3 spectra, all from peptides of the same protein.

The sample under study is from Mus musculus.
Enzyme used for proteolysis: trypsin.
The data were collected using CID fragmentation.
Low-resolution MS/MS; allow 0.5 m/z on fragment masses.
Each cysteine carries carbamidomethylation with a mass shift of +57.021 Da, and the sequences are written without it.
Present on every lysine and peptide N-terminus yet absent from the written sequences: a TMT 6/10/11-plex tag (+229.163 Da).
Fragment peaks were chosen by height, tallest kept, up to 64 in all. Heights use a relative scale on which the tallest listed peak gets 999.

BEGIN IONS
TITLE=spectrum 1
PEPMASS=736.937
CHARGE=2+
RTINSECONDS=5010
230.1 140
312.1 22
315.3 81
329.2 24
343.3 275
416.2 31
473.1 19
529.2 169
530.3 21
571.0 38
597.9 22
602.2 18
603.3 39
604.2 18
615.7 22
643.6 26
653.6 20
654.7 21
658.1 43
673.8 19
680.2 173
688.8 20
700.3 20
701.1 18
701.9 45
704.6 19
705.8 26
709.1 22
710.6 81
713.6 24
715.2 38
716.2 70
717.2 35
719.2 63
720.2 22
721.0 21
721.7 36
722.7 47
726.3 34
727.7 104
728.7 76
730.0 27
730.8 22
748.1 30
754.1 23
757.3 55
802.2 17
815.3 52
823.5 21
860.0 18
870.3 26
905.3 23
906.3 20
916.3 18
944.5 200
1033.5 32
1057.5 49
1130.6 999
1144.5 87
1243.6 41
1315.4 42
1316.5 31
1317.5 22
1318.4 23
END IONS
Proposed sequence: LPYLVELSPGR
Confidence: 0.99
Peak assignments:
y3 329.2
y4 416.2
y5 529.2
y6 658.1
y7 757.3
y8 870.3
y9 1033.5
y10 1130.6
b1 343.3
b3 603.3
b4 716.2
b5 815.3
b6 944.5
b7 1057.5
b8 1144.5
y3-NH3 312.1
a1 315.3
precursor-H2O(2+) 727.7
y5+i 530.3
b3+i 604.2
b4+i 717.2

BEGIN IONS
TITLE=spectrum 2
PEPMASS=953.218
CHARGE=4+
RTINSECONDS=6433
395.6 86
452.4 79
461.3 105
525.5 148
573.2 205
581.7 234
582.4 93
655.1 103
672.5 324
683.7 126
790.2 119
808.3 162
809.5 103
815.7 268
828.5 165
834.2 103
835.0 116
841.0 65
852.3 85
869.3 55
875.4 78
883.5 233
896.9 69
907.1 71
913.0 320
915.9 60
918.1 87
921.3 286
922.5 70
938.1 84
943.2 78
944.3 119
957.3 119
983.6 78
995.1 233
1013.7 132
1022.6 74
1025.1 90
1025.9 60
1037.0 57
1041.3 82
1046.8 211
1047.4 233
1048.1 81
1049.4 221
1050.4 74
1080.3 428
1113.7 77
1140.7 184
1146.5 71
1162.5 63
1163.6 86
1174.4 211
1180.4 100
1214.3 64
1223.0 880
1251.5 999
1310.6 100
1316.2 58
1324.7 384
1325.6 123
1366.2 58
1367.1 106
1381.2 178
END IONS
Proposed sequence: FDDNSIQLFGPGIQPHHCDLTNMDGVVTVTPR
Confidence: 0.99
Peak assignments:
y5 573.2
y6 672.5
y8 828.5
y18(2+) 1025.1
y22(2+) 1223.0
y23(2+) 1251.5
y24(2+) 1324.7
y24(3+) 883.5
y25(2+) 1381.2
b5 808.3
b6(2+) 461.3
b7 1049.4
b8 1162.5
b8(2+) 581.7
b22(3+) 913.0
b26(3+) 1046.8
b30(3+) 1180.4
b5-H2O 790.2
y18(3+) or b10(2+) 683.7
b6 or y25(3+) 921.3
b7+i 1050.4

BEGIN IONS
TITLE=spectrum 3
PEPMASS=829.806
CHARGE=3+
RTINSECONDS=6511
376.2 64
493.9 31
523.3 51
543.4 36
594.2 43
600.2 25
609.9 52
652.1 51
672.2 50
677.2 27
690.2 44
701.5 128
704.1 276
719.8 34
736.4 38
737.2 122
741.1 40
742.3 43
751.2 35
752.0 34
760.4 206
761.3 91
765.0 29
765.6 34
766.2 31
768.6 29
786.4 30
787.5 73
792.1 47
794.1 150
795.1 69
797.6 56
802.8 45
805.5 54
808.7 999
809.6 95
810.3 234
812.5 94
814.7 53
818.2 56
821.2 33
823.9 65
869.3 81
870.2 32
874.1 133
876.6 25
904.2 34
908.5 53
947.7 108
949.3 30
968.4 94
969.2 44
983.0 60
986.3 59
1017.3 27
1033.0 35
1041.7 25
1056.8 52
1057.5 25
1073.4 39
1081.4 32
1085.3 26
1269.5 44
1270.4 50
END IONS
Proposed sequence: ITLDAQDVLAHLVQM(ox)AFK
Confidence: 0.99
Peak assignments:
y1 376.2
y2 523.3
y3 594.2
y5 869.3
y6 968.4
y7 1081.4
y10(2+) 701.5
y12(2+) 808.7
y14(2+) 908.5
b4 672.2
b7 986.3
b10 1269.5
b11(2+) 704.1
b12(2+) 760.4
b13(2+) 810.3
b14(2+) 874.1
b15(2+) 947.7
b16(2+) 983.0
y5+i 870.2
y6+i 969.2

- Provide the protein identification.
  Afadin (Afdn, Q9QZQ1).